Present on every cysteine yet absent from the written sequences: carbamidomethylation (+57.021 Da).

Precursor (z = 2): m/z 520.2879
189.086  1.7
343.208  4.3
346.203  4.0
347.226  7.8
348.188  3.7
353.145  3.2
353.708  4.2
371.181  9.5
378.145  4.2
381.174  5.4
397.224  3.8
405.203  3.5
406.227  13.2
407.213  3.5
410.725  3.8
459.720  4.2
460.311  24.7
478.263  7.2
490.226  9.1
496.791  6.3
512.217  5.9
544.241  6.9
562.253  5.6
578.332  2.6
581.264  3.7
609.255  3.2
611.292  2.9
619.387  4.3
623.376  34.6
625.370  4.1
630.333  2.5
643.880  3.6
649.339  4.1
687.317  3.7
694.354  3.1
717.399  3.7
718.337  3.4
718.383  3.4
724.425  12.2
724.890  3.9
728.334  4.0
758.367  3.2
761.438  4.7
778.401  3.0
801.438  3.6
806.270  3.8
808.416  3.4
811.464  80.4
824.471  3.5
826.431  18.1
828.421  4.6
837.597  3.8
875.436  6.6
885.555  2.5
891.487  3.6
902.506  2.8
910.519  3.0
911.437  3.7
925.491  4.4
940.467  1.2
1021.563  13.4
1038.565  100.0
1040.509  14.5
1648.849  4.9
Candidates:
1) EVSTYIK[Lactyl]K: 55%
2) EVSTYIKK[Lactyl]: 20%
3) something unlisted: 25%
Neutral mass: 1038.561 Da
Annotated peaks for the leading candidate:
347.23,y2 +K[Lactyl]K
460.31,y3 +I
623.38,y4 +Y
724.43,y5 +T
811.46,y6 +S
406.23,y6 2+
910.52,y7 +V
353.71,y5-H2O 2+
397.22,y6-H2O 2+
562.25,b5-H2O
875.44,b7-H2O

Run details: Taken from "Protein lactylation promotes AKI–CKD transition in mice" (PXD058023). Material from Mus musculus was analysed. Proteins were cut into peptides with trypsin. Spectra were acquired on timsTOF Pro. Processing: isotope clusters collapsed and converted to charge 1; other peaks left as measured.